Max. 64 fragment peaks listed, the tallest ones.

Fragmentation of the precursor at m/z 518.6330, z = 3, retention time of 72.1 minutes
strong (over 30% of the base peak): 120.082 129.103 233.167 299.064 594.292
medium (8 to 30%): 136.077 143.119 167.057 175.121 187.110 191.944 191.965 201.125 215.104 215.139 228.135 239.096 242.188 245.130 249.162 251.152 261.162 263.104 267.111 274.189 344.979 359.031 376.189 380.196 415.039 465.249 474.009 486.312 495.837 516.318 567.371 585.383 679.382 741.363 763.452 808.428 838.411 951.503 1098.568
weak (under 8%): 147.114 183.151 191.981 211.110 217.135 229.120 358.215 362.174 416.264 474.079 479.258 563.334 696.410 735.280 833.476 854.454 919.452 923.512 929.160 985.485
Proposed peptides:
1. LFDVLHEPFLKVP - 95%
Calculated monoisotopic mass: 1552.8654 Da | Precursor error: +7.6 ppm | Explained intensity: 28% | Backbone bonds with an ion: 6 of 12 | Measured neutral mass: 1552.877 Da
Matched peaks:
mz,ion
120.08,F immonium
215.14,y2
233.17,a2
261.16,b2
358.22,internal PFL
362.17,internal FDV
376.19,b3
380.20,internal LHE
465.25,internal DVLH
486.31,internal PFLK
585.38,internal PFLKV
854.45,b7
951.50,b8
1098.57,b9

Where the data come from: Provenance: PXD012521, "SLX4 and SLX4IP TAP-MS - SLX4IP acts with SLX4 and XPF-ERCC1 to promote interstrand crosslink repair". The material is from Homo sapiens. The sample: strain: HEK293T; material: cells; genotype: stable expression of C-terminal SFB-tagged SLX4IP; treatment: untreated; extract: tandem affinity purification (streptavidin and S-protein beads). Protein cleavage by trypsin. Fragment spectra were generated by HCD and measured on Q Exactive.